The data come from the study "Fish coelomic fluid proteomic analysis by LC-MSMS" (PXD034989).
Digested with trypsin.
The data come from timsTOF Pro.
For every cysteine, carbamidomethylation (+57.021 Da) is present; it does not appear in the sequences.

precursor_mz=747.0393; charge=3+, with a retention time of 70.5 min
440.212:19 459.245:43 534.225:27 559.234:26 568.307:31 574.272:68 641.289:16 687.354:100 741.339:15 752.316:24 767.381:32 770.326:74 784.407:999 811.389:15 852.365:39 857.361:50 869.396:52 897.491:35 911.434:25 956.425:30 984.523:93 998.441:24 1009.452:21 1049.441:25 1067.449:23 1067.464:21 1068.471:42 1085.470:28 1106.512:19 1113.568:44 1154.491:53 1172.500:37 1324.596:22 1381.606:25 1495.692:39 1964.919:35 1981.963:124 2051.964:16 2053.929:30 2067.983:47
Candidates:
* GLSPNVENTDVESIPLDFHR: very high
Chemical formula: C97H151N27O34 | Calculated mass: 2238.0917 Da | Bond coverage: 10 of 19 | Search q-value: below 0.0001 | Neutral mass: 2238.096 Da | Residues whose order the peaks leave open: G1-S3, P4-V6, E7-N8, T9-V11, F18-R20
Identified fragments: y3 459.245; y4 574.272; y5 687.354; y6 784.407; y7 897.491; y8 984.523; y9 1113.568; y17 1981.963; b6 568.307; b8 811.389; y6-NH3 767.381; y17-NH3 1964.919; y18-NH3 2051.964; b10-H2O 1009.452; b13-H2O 1324.596; internal PNVE 440.212